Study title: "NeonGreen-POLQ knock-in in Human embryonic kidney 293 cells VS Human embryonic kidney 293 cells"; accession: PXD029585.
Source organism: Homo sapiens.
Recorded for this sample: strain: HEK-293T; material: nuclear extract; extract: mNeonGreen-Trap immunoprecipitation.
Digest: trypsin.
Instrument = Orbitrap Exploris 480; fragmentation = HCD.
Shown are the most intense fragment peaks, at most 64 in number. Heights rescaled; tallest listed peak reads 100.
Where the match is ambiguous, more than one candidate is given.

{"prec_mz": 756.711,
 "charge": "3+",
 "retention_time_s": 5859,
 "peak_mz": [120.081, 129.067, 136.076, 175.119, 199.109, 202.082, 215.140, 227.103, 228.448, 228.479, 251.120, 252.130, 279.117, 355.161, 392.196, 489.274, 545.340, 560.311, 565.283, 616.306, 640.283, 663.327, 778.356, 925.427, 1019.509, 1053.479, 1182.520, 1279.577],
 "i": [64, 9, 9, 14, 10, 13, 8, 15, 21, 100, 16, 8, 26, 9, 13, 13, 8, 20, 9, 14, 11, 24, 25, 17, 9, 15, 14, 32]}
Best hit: FMLVLASNLPEQFDCAINSR - 0.99
Mods: none | Chemical formula: C100H158N26O30S2 | Monoisotopic mass: 2267.1079 Da | Bond coverage: 11 of 19 | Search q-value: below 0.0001 | Source protein: ATPase family AAA domain-containing protein 3B (ATAD3B, Q5T9A4) | Residues: 447-466 | Taxon: Homo sapiens
Assigned peaks: 175.119 y1, 489.274 y4, 560.311 y5, 663.327 y6, 778.356 y7, 925.427 y8, 1053.479 y9, 1182.520 y10, 1279.577 y11, 640.283 y11++, 279.117 b2, 392.196 b3, 251.120 a2, 199.109 int. PE-CO, 202.082 int. SN, 227.103 int. PE, 355.161 int. PEQ, 120.081 immonium F